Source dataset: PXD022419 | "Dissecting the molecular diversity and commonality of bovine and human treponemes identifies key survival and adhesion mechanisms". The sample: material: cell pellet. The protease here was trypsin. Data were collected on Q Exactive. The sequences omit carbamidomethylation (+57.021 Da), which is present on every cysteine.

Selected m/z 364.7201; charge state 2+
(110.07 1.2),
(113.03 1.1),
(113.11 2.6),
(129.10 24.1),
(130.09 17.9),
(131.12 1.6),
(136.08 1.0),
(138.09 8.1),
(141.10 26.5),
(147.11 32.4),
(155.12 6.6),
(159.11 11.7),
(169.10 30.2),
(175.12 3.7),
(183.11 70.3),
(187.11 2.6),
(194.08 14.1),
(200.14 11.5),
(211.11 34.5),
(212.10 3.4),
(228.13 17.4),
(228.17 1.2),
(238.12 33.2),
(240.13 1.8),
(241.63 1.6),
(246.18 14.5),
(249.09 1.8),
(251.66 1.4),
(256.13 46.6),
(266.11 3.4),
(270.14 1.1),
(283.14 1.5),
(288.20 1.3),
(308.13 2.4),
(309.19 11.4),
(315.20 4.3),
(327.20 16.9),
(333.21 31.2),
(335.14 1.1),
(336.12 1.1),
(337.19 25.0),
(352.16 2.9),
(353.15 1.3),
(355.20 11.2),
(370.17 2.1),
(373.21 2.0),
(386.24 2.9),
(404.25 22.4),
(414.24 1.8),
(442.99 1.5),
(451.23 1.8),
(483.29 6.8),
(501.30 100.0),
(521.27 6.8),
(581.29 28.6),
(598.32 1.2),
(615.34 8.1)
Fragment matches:
m/z 501.30: y5
m/z 256.13: internal PAS
m/z 211.11: b2-NH3
m/z 238.12: internal PAS-H2O
m/z 147.11: y1
m/z 333.21: y3
m/z 169.10: internal PA
m/z 141.10: internal PA-CO
m/z 129.10: y1-H2O
m/z 404.25: y4
m/z 130.09: y1-NH3
m/z 228.13: b2
m/z 246.18: y2
m/z 159.11: internal SV-CO
m/z 200.14: a2
m/z 355.20: internal PASV
m/z 615.34: y6
m/z 483.29: y5-H2O
m/z 315.20: y3-H2O
m/z 212.10: internal NP
m/z 386.24: y4-H2O
m/z 187.11: internal SV
m/z 370.17: internal NPAS
m/z 283.14: internal NPA
m/z 228.17: y2-H2O
m/z 598.32: y6-NH3
Peptide: LNPASVK (prob. 99%)
Mods: none
Formula: C32H57N9O10
Theoretical neutral mass: 727.4228 Da
Intensity explained: 69%
Bond coverage: 6 of 6
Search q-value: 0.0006
Residues whose order the peaks leave open: none